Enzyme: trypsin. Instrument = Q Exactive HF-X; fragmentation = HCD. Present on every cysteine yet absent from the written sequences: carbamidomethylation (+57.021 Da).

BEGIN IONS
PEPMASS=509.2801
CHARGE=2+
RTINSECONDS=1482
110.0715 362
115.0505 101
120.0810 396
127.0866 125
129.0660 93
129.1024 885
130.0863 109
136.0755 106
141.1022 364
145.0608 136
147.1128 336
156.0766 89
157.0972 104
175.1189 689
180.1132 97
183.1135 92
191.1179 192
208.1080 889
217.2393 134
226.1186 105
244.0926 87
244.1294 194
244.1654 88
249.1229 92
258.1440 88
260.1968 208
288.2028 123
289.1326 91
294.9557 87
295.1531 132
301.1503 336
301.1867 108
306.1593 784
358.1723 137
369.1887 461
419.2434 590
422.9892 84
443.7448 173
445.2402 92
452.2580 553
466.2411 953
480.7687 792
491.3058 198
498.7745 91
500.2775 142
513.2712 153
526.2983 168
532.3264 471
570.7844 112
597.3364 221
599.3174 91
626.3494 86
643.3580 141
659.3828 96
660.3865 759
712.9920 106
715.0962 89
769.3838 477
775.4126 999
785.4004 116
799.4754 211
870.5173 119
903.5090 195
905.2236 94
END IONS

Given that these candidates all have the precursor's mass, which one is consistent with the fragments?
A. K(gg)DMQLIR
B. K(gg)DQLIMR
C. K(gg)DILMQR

Answer: B
Series b and y, matched ions: 5 for A, 8 for B and 4 for C.

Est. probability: 99%
Peaks accounted for:
* 175.1189 = y_1
* 289.1326 = y_2-NH3
* 306.1593 = y_2
* 358.1723 = b_2
* 419.2434 = y_3
* 500.2775 = precursor-H2O^2
* 532.3264 = y_4
* 599.3174 = b_4
* 643.3580 = y_5-NH3
* 660.3865 = y_5
* 775.4126 = y_6